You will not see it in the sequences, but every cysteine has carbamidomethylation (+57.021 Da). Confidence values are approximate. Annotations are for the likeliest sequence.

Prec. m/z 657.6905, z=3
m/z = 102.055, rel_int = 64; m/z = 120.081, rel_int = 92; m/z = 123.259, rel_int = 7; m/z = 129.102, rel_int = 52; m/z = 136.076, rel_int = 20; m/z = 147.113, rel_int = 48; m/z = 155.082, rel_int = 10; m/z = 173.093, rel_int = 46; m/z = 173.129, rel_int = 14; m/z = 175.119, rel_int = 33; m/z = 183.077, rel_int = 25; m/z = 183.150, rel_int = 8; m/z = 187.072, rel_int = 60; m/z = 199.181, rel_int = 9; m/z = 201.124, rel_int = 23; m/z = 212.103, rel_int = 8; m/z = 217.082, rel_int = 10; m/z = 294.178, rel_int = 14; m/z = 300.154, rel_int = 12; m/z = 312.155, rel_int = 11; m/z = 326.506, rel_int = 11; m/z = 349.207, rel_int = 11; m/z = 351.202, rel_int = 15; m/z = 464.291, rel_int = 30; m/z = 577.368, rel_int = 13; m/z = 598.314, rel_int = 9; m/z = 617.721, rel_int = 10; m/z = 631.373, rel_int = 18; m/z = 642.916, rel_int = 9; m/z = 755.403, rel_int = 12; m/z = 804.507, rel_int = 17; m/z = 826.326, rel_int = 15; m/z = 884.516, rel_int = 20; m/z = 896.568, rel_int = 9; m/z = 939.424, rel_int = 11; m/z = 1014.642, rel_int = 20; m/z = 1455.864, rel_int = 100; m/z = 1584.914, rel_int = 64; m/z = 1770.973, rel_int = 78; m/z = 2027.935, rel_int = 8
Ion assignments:
- 147.113: y(1)
- 294.178: y(2)
- 351.202: y(3)
- 464.291: y(4)
- 577.368: y(5)
- 804.507: y(7)
- 1014.642: y(9)
- 1455.864: y(13)
- 1584.914: y(14)
- 1770.973: y(16)
- 129.102: y(1)-H2O
- 183.077: b(2)-H2O
- 826.326: b(8)-H2O
- 939.424: b(9)-H2O
- 102.055: a(1)
- 173.093: a(2)
- 187.072: internal GE
- 120.081: F immonium
Possible identities:
- EAGEEGDRLPINLLLGFK (prob. 99%)
Protein: SAM domain-containing protein (Tb03.27C5.750, Q57ZJ9); Position in protein: 1049-1066; Organism: Trypanosoma brucei; Stretches of unproven order: E1-A2, G3-E4, G6-L9, P10-I11, N12-L13

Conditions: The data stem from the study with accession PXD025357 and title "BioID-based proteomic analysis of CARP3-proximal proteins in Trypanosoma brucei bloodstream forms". Source species: Trypanosoma brucei. Sample details: material: cells; time: bloodstream form. The proteins were cleaved with trypsin. MS used: Q Exactive. Processing: isotope clusters collapsed and converted to charge 1; other peaks left as measured.